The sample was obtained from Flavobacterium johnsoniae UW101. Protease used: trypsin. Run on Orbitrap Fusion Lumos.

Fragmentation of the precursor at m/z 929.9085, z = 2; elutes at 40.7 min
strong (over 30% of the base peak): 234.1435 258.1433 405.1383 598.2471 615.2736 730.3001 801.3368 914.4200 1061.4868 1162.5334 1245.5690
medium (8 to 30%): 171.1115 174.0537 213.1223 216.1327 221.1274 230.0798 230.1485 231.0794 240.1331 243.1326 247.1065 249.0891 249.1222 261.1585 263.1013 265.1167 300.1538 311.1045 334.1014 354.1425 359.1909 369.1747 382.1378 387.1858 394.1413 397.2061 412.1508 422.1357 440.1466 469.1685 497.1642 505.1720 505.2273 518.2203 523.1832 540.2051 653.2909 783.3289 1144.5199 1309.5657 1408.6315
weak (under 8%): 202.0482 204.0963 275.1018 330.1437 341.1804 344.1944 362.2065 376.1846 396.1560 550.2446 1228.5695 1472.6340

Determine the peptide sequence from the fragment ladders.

At charge 2+, a precursor m/z of 929.9085 gives a neutral mass of 1857.802 Da.

Start at 19.018 (water plus a proton) and follow the y series from the C-terminus:
y2 234.1435: +215.1257 = a gap that could be K + S
y3 397.2061: +163.0626 = Y
y(n) 615.2736: +218.0675 = a gap that could be A + M(+15.99), or M + S
y(n) 730.3001: +115.0265 = D
y(n) 801.3368: +71.0367 = A
y(n) 914.4200: +113.0832 = L/I
y(n) 1061.4868: +147.0668 = F
y(n) 1162.5334: +101.0466 = T
y(n) 1309.5657: +147.0323 = M(+15.99)
y(n) 1472.6340: +163.0683 = Y
Remaining mass between the last y ion and MH+: 386.18 = an unresolved gap

b series, read from the N-terminus, starting from a proton (1.007):
b(n) 258.1433: +257.1360 = a gap that could be A + W, or E + K, or R + T
b(n) 387.1858: +129.0425 = E
b(n) 550.2446: +163.0588 = Y

Putting the steps together: <257.1360>EYM[+15.9949]TFLAD<218.0675>Y<215.1257>. This is not a full sequence. Mass does not tell L from I, so L stands for either.

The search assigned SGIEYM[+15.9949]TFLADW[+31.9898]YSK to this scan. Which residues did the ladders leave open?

Gap 257.1360 -> SGI (257.138)
Gap 218.0675 -> W[+31.9898] (218.069)
Gap 215.1257 -> SK (215.127)
Total: 1857.813 Da calculated, 1857.802 Da from the precursor.

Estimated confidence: 0.90
Peaks accounted for: 234.1435 [y2] | 397.2061 [y3] | 615.2736 [y4] | 730.3001 [y5] | 801.3368 [y6] | 914.4200 [y7] | 1061.4868 [y8] | 1162.5334 [y9] | 1309.5657 [y10] | 1472.6340 [y11] | 258.1433 [b3] | 387.1858 [b4] | 550.2446 [b5] | 216.1327 [y2-H2O] | 598.2471 [y4-NH3] | 783.3289 [y6-H2O] | 1144.5199 [y9-H2O] | 1245.5690 [y10-CH4SO] | 1408.6315 [y11-CH4SO] | 240.1331 [b3-H2O] | 369.1747 [b4-H2O] | 230.1485 [a3] | 359.1909 [a4] | 171.1115 [GI internal] | 221.1274 [TF-CO internal] | 231.0794 [M[+15.9949]T-H2O internal] | 243.1326 [IE internal] | 249.0891 [M[+15.9949]T internal] | 249.1222 [TF internal] | 261.1585 [FL internal] | 300.1538 [GIE internal] | 311.1045 [YM[+15.9949] internal] | 334.1014 [DW[+31.9898] internal] | 344.1944 [TFL-H2O internal] | 354.1425 [W[+31.9898]Y-CO internal] | 362.2065 [TFL internal] | 382.1378 [W[+31.9898]Y internal] | 394.1413 [YM[+15.9949]T-H2O internal] | 396.1560 [M[+15.9949]TF internal] | 405.1383 [ADW[+31.9898] internal] | 412.1508 [YM[+15.9949]T internal] | 422.1357 [EYM[+15.9949]-H2O internal] | 440.1466 [EYM[+15.9949] internal] | 469.1685 [W[+31.9898]YS internal] | 497.1642 [DW[+31.9898]Y internal] | 518.2203 [LADW[+31.9898] internal]